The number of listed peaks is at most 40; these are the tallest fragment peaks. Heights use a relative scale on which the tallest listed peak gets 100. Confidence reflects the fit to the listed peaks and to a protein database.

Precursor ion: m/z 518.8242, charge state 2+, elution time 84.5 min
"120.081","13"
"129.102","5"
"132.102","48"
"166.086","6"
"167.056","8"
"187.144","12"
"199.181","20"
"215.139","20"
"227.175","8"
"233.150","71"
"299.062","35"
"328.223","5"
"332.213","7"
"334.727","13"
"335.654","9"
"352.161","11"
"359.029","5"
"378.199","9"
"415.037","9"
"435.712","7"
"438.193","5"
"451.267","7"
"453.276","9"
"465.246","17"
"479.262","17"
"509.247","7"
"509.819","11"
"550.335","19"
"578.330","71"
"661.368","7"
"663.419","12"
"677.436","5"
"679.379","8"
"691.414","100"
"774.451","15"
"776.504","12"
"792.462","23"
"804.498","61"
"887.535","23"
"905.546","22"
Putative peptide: LLDHVLLTL (prob. 99%)
PTMs: none | Elemental formula: C49H85N11O13 | Calculated mass: 1035.6328 Da | Mass error: +1.0 ppm | Share of listed intensity explained: 77% | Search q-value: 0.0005 | From protein: Talin-1 (TLN1, Q9Y490) | Position in protein: 2250-2258 | Observed mass: 1035.634 Da | Order not shown by the fragments: D3-H4
Labelled peaks:
mz,ion
132.10,y1
199.18,a2
215.14,y2-H2O
227.18,b2
233.15,y2
328.22,y3-H2O
352.16,internal DHV
451.27,a4
453.28,b8++
465.25,internal LDHV
479.26,b4
509.82,p-H2O++
550.34,a5
578.33,b5
663.42,a6
677.44,y6-H2O
691.41,b6
776.50,a7
792.46,y7-H2O
804.50,b7
887.54,b8-H2O
905.55,b8

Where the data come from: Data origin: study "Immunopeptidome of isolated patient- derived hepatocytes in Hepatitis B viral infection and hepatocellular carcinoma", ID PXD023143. The sample under study is from Homo sapiens. HLA-I immunoprecipitation from isolated hepatocytes; peptides eluted with 0.15% TFA, 10 kDa filtered, C18/HLB desalted; nanoLC (50 cm C18, 2 h gradient) on Orbitrap Fusion Lumos, positive mode, DDA with HCD fragmentation. Sample details: extract: HLA-I bound peptides (immunoprecipitation). Protease digestion: not performed. Data were collected with HCD fragmentation on Orbitrap Fusion Lumos.